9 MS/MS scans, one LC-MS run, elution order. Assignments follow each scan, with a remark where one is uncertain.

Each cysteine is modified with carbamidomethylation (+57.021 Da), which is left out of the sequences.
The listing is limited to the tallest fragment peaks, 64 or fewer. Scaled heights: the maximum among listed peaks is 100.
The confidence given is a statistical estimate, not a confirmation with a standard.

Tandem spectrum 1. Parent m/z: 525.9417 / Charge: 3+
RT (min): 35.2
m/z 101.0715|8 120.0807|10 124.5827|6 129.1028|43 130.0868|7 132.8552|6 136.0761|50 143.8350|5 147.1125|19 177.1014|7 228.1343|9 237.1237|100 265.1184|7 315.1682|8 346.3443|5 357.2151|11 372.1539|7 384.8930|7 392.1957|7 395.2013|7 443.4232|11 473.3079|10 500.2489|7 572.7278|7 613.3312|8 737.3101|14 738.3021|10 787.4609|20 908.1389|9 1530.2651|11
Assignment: LKDQGALLTDENMK (prob. 0.90)
Assigned peaks: {"imm. Q": 101.0715, "y1-H2O": 129.1028, "y1-NH3": 130.0868, "y1": 147.1125, "b3": 357.2151, "y3": 392.1957, "b6": 613.3312, "y6": 737.3101}

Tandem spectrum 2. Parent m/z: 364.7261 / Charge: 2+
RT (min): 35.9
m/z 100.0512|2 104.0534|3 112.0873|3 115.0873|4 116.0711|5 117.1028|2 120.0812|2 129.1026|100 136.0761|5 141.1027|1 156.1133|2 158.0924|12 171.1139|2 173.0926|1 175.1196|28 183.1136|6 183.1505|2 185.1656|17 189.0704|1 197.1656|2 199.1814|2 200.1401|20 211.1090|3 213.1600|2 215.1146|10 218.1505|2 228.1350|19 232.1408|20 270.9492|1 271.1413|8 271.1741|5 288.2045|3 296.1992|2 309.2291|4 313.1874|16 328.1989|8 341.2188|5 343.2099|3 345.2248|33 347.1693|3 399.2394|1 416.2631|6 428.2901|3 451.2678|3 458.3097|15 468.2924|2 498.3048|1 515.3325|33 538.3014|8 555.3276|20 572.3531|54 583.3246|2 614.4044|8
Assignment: GVNLLGR (prob. 0.85)
Assigned peaks: {"imm. R-NH3": 112.0873, "a2": 129.1026, "y1-NH3": 158.0924, "internal LG": 171.1139, "y1": 175.1196, "internal NL-CO": 200.1401, "y2-NH3": 215.1146, "internal NL": 228.1350, "y2": 232.1408, "b3": 271.1413, "y3-NH3": 328.1989, "internal NLL": 341.2188, "y3": 345.2248, "y4": 458.3097, "y5-NH3": 555.3276, "y5": 572.3531}

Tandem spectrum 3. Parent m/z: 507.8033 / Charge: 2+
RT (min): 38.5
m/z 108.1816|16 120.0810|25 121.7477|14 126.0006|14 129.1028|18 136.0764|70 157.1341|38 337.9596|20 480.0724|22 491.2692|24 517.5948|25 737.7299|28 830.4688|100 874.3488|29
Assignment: unidentified

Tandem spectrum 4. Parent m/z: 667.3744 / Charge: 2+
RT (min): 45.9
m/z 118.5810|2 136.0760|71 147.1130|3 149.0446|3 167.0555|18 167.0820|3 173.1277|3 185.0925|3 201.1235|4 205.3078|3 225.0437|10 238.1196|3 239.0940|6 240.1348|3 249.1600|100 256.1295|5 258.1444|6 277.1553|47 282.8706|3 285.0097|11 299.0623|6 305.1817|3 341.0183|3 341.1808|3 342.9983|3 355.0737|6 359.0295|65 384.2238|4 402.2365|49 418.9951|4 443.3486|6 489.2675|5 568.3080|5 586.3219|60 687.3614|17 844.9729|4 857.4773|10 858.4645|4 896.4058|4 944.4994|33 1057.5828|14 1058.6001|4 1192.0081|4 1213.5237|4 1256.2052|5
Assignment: unknown

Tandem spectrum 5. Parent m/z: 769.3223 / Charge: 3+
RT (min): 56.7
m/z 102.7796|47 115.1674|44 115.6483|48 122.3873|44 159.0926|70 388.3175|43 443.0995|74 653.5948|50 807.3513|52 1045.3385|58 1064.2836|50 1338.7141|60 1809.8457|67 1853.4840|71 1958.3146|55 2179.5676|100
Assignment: no reliable match

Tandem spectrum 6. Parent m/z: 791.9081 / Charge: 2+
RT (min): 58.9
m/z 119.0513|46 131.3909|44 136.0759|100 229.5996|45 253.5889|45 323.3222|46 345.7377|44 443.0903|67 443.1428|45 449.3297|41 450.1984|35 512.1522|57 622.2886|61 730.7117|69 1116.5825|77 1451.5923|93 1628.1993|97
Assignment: none found

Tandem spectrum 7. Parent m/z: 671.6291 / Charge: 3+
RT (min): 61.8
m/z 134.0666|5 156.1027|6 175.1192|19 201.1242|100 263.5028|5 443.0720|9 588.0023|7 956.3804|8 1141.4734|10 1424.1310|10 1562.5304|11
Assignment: unidentified

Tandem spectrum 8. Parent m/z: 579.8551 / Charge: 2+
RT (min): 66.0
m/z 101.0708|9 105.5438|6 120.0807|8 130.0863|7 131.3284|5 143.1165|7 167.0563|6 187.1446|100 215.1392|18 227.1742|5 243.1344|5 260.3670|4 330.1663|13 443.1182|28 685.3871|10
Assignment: unassigned

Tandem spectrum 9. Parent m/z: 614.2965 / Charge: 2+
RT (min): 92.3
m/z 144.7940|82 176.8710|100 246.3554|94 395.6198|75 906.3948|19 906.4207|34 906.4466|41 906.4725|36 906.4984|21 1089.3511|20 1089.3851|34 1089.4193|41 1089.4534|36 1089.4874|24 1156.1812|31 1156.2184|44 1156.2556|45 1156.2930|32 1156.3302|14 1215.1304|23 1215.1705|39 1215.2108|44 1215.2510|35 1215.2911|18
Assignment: no peptide assigned

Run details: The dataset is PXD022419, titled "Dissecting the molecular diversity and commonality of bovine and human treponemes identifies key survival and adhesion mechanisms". Conditions of this sample: material: cell pellet. Enzyme: trypsin. Spectra were acquired on Q Exactive.